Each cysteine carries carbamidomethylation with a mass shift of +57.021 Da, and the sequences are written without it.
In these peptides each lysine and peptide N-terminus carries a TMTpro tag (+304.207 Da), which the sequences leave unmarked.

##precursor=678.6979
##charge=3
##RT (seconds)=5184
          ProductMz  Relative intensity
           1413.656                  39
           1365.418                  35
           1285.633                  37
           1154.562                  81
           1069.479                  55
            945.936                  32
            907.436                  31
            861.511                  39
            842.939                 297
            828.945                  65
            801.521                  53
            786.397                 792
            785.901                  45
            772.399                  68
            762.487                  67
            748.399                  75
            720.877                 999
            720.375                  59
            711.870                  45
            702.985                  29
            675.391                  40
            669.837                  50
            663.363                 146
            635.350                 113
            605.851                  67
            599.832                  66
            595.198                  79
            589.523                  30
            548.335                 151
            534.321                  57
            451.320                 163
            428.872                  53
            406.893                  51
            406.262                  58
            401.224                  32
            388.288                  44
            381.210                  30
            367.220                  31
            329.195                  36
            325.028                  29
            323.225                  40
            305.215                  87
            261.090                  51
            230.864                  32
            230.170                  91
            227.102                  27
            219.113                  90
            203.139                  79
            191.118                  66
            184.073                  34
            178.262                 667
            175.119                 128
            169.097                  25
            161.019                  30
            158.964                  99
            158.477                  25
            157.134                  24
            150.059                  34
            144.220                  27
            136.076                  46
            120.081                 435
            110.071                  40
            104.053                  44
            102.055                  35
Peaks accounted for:
y2 203.139
b1 406.262
b2 534.321
b3 663.363
b4²⁺ 548.335
b5²⁺ 605.851
b7²⁺ 720.877
b8²⁺ 786.397
b9²⁺ 842.939
b7-H2O²⁺ 711.870
int(FA-CO) 191.118
int(FA) 219.113
imm E 102.055
imm M 104.053
imm F 120.081
intact tag 305.215
Interpretation: TQEKDDDMLFAL (99%)
Mods: only the fixed ones; Calculated monoisotopic mass: 2033.0636 Da; Share of listed intensity explained: 53%; Bond coverage: 9 of 11; Species: Mus musculus; Observed mass: 2033.072 Da

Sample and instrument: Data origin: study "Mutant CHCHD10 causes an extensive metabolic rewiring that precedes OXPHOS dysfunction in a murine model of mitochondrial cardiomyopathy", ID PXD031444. Biological source: Mus musculus. The sample: material: heart. Proteins were proteolysed with trypsin. These are HCD spectra acquired on Orbitrap Fusion Lumos.